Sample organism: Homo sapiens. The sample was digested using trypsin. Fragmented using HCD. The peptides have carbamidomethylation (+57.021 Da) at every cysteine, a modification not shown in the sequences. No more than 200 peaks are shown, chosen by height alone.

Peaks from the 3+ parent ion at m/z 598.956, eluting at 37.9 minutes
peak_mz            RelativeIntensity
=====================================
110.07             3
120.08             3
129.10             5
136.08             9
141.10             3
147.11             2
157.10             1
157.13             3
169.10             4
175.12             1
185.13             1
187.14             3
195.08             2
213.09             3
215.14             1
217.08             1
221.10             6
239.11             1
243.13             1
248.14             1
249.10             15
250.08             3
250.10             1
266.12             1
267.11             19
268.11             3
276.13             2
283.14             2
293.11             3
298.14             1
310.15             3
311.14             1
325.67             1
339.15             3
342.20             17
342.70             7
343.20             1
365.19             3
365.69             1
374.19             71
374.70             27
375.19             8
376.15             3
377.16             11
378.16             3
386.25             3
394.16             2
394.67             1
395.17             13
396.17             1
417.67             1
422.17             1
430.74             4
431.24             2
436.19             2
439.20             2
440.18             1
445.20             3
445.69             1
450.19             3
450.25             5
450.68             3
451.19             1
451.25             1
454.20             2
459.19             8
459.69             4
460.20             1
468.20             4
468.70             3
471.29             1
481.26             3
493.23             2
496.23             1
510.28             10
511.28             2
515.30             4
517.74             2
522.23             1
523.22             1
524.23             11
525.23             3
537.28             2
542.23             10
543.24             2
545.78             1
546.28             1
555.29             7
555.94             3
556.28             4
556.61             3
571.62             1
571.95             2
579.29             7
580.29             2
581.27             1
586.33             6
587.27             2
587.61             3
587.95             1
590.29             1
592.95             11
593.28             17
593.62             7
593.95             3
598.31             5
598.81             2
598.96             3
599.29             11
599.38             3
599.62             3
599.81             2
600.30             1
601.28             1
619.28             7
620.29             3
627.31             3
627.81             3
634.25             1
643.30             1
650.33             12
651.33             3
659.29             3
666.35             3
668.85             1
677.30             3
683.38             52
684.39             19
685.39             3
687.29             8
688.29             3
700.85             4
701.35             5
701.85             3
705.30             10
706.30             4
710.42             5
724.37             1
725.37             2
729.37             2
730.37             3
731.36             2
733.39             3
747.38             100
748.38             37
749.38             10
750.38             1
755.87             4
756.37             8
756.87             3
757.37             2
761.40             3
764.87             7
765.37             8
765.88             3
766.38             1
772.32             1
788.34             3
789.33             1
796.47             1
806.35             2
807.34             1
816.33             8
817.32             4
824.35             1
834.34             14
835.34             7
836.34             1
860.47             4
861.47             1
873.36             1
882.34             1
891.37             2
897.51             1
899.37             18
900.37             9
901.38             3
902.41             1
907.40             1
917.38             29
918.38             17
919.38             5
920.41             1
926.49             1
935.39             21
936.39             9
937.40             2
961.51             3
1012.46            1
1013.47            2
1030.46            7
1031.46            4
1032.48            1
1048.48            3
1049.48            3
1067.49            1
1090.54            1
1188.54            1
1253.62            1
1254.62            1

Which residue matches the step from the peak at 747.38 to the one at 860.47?
That is a gap of 113.09, so it matches leucine or isoleucine (L/I) (residue mass 113.08).

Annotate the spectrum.
147.11 y1 +K, 450.25 y3 +M[Oxidation]R, 579.29 y4 +E, 650.33 y5 +A, 325.67 y5++, 747.38 y6 +P, 374.19 y6++, 860.47 y7 +L, 430.74 y7++, 961.51 y8 +T, 481.26 y8++, 545.78 y9++ +E, 1253.62 y10 +Y, 627.31 y10++, 700.85 y11++ +F, 764.87 y12++ +Q, 555.94 y13+++ +H, 267.11 b2 +EH, 395.17 b3 +Q, 542.23 b4 +F, 705.30 b5 +Y, 834.34 b6 +E, 417.67 b6++, 935.39 b7 +T, 468.20 b7++, 1048.48 b8 +L, 129.10 y1-H2O, 386.25 y3-CH4SO, 515.30 y4-CH4SO, 586.33 y5-CH4SO, 683.38 y6-CH4SO, 729.37 y6-H2O, 342.20 y6-CH4SO++, 365.19 y6-H2O++, 796.47 y7-CH4SO, 897.51 y8-CH4SO, 668.85 y11-CH4SO++, 755.87 y12-H2O++, 756.37 y12-NH3++, 249.10 b2-H2O, 377.16 b3-H2O, 524.23 b4-H2O, 687.29 b5-H2O, 816.33 b6-H2O, 917.38 b7-H2O, 459.19 b7-H2O++, 1030.46 b8-H2O, 239.11 a2, 677.30 a5, 806.35 a6, 907.40 a7, 592.95 parent-H2O+++, 593.28 parent-NH3+++, 598.96 parent+++, 141.10 internal PA-CO, 169.10 internal PA, 187.14 internal TL-CO, 215.14 internal TL, 248.14 internal QF-CO, 266.12 internal HQ, 276.13 internal QF, 283.14 internal FY-CO, 293.11 internal YE, 298.14 internal PAE, 311.14 internal FY, 376.15 internal YET-H2O, 394.16 internal YET, 422.17 internal FYE-H2O, 439.20 internal QFY, 440.18 internal FYE, 601.28 internal PAEM[Oxidation]R, 110.07 imm(H), 120.08 imm(F), 136.08 imm(Y), 250.10 b2-H2O M+1, 268.11 b2 M+1, 342.70 y6-CH4SO++ M+1, 343.20 y6-CH4SO++ M+2, 365.69 y6-H2O++ M+1, 374.70 y6++ M+1, 375.19 y6++ M+2, 378.16 b3-H2O M+1, 396.17 b3 M+1, 431.24 y7++ M+1, 451.25 y3 M+1, 459.69 b7-H2O++ M+1, 460.20 b7-H2O++ M+2, 468.70 b7++ M+1, 525.23 b4-H2O M+1, 543.24 b4 M+1, 546.28 y9++ M+1, 556.28 y13+++ M+1, 556.61 y13+++ M+2, 580.29 y4 M+1, 593.62 parent-NH3+++ M+1, 593.95 parent-NH3+++ M+2, 627.81 y10++ M+1, 651.33 y5 M+1, 684.39 y6-CH4SO M+1, 685.39 y6-CH4SO M+2, 688.29 b5-H2O M+1, 701.35 y11++ M+1, 701.85 y11++ M+2, 706.30 b5 M+1, 748.38 y6 M+1, 749.38 y6 M+2, 756.87 y12-NH3++ M+1, 757.37 y12-NH3++ M+2, 765.37 y12++ M+1, 765.88 y12++ M+2, 766.38 y12++ M+3, 817.32 b6-H2O M+1, 835.34 b6 M+1, 836.34 b6 M+2, 861.47 y7 M+1, 918.38 b7-H2O M+1, 919.38 b7-H2O M+2, 936.39 b7 M+1, 937.40 b7 M+2, 1031.46 b8-H2O M+1, 1049.48 b8 M+1, 1254.62 y10 M+1

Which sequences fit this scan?
EHQFYETLPAEM[Oxidation]RK
Conf.: 99%